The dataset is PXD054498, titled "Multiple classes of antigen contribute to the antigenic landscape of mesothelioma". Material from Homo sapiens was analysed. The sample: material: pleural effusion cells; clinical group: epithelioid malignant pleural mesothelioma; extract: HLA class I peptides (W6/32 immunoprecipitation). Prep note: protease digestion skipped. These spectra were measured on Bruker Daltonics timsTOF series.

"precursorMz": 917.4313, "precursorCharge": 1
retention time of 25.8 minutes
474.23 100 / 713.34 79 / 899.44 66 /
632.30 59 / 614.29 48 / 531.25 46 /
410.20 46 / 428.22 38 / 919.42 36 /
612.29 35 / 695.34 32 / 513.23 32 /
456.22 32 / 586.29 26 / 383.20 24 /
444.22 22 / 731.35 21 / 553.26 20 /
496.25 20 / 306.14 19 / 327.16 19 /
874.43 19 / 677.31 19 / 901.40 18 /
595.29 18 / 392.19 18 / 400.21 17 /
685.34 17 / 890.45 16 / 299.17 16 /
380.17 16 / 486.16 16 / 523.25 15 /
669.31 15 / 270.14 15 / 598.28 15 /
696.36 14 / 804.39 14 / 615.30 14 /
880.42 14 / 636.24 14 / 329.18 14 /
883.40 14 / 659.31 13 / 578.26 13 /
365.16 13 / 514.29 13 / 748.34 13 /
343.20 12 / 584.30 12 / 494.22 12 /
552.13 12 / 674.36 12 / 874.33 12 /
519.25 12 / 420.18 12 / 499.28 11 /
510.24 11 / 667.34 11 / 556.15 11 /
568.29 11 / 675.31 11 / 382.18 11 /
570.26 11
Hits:
- GEVTGPATW | 99%
Mods: none
Molecular formula: C41H60N10O14
Precursor error: -5.5 ppm
Share of listed intensity explained: 46%
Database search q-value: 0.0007
Protein: snRNA-activating protein complex subunit 2 (SNAPC2, Q13487)
Protein positions: 16-24
Neutral mass: 916.424 Da
Order not shown by the fragments: G1-E2, P6-A7
Matched peaks:
internal PAT	270.14
y2	306.14
b5	444.22
y4-H2O	456.22
y4	474.23
y5-H2O	513.23
b6-H2O	523.25
y5	531.25
a7	584.30
b7	612.29
y6-H2O	614.29
y6	632.30
a8	685.34
b8-H2O	695.34
b8	713.34
y7	731.35
prec-H2O	899.44